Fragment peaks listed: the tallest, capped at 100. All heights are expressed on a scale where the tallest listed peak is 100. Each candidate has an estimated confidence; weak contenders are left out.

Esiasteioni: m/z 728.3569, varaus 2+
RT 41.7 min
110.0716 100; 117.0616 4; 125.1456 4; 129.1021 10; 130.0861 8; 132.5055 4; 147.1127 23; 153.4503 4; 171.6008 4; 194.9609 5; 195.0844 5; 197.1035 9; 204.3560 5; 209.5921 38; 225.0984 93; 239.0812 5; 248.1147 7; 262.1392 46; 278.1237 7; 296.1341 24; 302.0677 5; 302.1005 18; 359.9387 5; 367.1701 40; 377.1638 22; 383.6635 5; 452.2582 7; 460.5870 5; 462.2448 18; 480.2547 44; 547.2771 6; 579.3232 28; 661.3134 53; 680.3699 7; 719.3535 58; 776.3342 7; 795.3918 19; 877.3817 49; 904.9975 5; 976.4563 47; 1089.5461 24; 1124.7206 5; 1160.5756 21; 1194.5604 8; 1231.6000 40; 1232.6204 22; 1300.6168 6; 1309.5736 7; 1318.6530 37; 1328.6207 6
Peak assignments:
147.1127 → y1 +K
262.1392 → y2 +D
377.1638 → y3 +D
547.2771 → y5 +GI
661.3134 → y7 +GG
776.3342 → y8 +D
877.3817 → y9 +T
976.4563 → y10 +V
1089.5461 → y11 +L
1160.5756 → y12 +A
1231.6000 → y13 +A
1318.6530 → y14 +S
225.0984 → b2 +HS
296.1341 → b3 +A
367.1701 → b4 +A
480.2547 → b5 +L
579.3232 → b6 +V
680.3699 → b7 +T
795.3918 → b8 +D
1194.5604 → b13
129.1021 → y1-H2O
130.0861 → y1-NH3
1300.6168 → y14-H2O
278.1237 → b3-H2O
462.2448 → b5-H2O
197.1035 → a2
452.2582 → a5
719.3535 → prec-H2O++
110.0716 → Imm-H
Putative peptide: HSAALVTDGGGIDDK [99%]
Theoretical neutral mass: 1454.7001 Da; Error: -0.6 ppm; Explained intensity: 84%; Bond coverage: 12 of 14; Organism: Liquorilactobacillus hordei; Observed mass: 1454.699 Da

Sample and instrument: Label-free proteomics of water kefir lactic acid bacteria (Lactobacillus nagelii and Lactobacillus hordei) grown alone or in co-culture with Saccharomyces cerevisiae, to predict metabolic exchange between bacteria and yeast. Cultures were grown in water kefir medium for 10 h in triplicate; this dataset holds a single-culture L. hordei run. Proteolytic enzyme: trypsin. Fragment spectra were generated by HCD and measured on Q Exactive HF.